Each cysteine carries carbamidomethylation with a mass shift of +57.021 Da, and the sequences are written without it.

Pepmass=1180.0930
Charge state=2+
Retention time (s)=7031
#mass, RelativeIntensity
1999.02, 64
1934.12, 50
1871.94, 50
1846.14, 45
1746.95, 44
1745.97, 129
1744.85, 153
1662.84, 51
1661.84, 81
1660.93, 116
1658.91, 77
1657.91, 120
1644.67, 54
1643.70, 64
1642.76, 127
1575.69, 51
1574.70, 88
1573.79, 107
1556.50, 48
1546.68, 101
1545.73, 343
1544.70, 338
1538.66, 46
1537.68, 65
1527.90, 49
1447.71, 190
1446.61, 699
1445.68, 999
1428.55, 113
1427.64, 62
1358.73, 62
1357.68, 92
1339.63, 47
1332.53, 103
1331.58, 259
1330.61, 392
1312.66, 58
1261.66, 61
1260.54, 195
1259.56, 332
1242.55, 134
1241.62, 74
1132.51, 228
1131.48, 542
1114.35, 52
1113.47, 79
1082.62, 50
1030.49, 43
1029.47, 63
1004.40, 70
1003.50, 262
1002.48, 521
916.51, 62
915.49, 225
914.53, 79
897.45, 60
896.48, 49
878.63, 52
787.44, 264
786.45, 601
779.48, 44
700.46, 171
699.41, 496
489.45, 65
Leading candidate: LELASTSLVDAQESESPLQWR
Match confidence: 0.99
PTMs: none; Theoretical neutral mass: 2358.1703 Da; Error: +0.5 ppm; Intensity explained: 85%; Protein: Interference hedgehog (ihog, Q9VM64); Residues: 148-168; Measured neutral mass: 2358.171 Da
Explained peaks:
| m/z | ion |
|---|---|
| 1445.68 | y(12) |
| 1446.61 | y(12) iso1 |
| 786.45 | y(6) |
| 1131.48 | y(9) |
| 1002.48 | y(8) |
| 699.41 | y(5) |
| 1330.61 | y(11) |
| 1545.73 | y(13) iso1 |
| 1544.70 | y(13) |
| 1259.56 | y(10) |
| 1003.50 | y(8) iso1 |
| 1331.58 | y(11) iso1 |
| 1132.51 | y(9) iso1 |
| 915.49 | y(7) |
| 1260.54 | y(10) iso1 |
| 700.46 | y(5) iso1 |
| 1744.85 | y(15) |
| 1242.55 | y(10)-NH3 |
| 1745.97 | y(15) iso1 |
| 1642.76 | b(16)-H2O |
| 1657.91 | y(14) |
| 1660.93 | b(16) |
| 1428.55 | y(12)-NH3 |
| 1573.79 | b(15) |
| 1357.68 | b(13) |
| 1574.70 | b(15) iso1 |
| 1661.84 | b(16) iso1 |
| 914.53 | b(9) |
| 1113.47 | y(9)-H2O |
| 1658.91 | y(14) iso1 |
| 1241.62 | y(10)-H2O |
| 489.45 | y(3) |
| 1999.02 | b(19) |
| 1029.47 | b(10) |
| 1358.73 | b(13) iso1 |
| 916.51 | y(7) iso1 |
| 897.45 | y(7)-H2O |
| 1312.66 | y(11)-H2O |
| 1114.35 | y(9)-H2O iso1 |
| 1082.62 | b(11)-H2O |
| 896.48 | b(9)-H2O |
| 1339.63 | b(13)-H2O |
| 1030.49 | b(10) iso1 |

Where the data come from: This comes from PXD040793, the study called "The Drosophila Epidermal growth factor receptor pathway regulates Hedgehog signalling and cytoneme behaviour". The sample is from Drosophila melanogaster. The study asks how the EGFR pathway regulates Hedgehog signalling and cytoneme behaviour in Drosophila epithelia, with a focus on the Hh co-receptor Ihog. To find Ihog-binding proteins, larvae expressing Ihog-RFP or RFP alone were lysed, the tagged proteins were pulled down with RFP-Trap beads, and the co-precipitated proteins were identified by LC-MS/MS. Proteins were digested with trypsin. Setup: LTQ Orbitrap Velos, CID. Fragments were measured at unit resolution, so match them within 0.5 m/z.